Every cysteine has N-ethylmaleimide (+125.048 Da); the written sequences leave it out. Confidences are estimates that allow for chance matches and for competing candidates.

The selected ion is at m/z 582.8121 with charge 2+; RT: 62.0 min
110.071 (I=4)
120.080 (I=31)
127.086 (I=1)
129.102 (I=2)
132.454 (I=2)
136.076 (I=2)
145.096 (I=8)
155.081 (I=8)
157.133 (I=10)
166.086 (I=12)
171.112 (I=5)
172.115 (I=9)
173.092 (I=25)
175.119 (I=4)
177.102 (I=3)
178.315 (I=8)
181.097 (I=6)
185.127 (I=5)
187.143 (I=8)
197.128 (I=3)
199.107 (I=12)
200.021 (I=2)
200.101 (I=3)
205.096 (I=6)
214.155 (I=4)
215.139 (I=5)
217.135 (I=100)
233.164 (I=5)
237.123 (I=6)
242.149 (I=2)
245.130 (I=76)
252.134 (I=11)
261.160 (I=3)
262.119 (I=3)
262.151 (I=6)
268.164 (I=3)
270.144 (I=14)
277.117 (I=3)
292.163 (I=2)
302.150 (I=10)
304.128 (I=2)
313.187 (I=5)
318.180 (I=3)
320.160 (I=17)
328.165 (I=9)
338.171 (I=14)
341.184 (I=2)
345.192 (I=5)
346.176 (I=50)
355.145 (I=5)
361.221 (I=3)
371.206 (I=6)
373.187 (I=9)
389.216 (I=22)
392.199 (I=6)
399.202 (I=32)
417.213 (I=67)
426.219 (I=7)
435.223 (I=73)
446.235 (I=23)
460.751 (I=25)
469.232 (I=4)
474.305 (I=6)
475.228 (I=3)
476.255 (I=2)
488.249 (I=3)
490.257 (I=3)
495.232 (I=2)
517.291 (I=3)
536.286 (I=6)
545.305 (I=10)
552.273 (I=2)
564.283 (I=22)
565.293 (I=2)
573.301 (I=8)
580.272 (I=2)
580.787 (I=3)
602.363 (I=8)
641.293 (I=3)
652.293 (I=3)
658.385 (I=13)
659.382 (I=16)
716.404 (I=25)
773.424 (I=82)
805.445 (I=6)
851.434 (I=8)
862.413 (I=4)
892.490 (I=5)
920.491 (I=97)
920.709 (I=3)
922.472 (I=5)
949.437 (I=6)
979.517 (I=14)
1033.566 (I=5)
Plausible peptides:
1) MLFGGGGALVSR	0.99
Calculated mass: 1163.6121 Da
Error: -2.1 ppm
Cleavages seen: 10 of 11
Observed mass: 1163.610 Da
Peak labels: 175.119 -> y1, 262.151 -> y2, 361.221 -> y3, 474.305 -> y4, 602.363 -> y6, 659.382 -> y7, 716.404 -> y8, 773.424 -> y9, 920.491 -> y10, 460.751 -> y10²⁺, 1033.566 -> y11, 517.291 -> y11²⁺, 245.130 -> b2, 392.199 -> b3, 217.135 -> a2, 177.102 -> internal FG-CO, 205.096 -> internal FG, 233.164 -> internal LF-CO, 242.149 -> internal GAL, 261.160 -> internal LF, 262.119 -> internal FGG, 318.180 -> internal LFG, 120.080 -> imm. F
Further peaks fit a co-eluting peptide: ALSSFLVPSSR [z=2] - 185.127 -> b2, 446.235 -> y4, 545.305 -> y5, 658.385 -> y6, 892.490 -> y8, 979.517 -> y9

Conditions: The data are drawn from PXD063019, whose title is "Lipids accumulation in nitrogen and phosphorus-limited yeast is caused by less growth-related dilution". Organisms in this study: Yarrowia lipolytica and Rhodotorula toruloides. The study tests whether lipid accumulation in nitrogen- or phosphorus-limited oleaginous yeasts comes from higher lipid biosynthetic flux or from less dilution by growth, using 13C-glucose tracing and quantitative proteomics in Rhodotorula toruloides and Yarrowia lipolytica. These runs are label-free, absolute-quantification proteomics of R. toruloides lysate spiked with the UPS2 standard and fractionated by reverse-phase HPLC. The protein sample was treated with trypsin for digestion. Note that fragmentation was by HCD.